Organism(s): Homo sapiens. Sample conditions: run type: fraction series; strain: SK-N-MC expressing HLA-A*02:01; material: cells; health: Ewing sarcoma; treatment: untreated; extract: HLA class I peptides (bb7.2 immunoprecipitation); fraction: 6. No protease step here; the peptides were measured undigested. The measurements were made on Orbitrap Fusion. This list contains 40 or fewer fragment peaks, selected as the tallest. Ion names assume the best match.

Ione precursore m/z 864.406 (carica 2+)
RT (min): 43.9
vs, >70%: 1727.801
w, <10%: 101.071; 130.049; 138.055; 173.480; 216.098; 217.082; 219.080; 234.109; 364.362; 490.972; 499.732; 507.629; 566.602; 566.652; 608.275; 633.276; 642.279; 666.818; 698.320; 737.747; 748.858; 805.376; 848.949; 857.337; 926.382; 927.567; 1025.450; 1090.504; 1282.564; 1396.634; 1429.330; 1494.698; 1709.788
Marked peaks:
y2 +NT: 234.109
b2 +AM(+15.99): 219.080
b9: 926.382
b10 +V: 1025.450
b12 +QE: 1282.564
b13^2 +L: 698.320
b14 +V: 1494.698
y2-H2O: 216.098
y2-NH3: 217.082
p: 1727.801
imm(Q): 101.071
Peptide candidates:
* AM(+15.99)AQQHEGGVQELVNT | fairly confident
Explained intensity: 74% | Species: Homo sapiens | Order not fixed by the main ion series: A1-M2, A3-G9, Q11-E12, N15-T16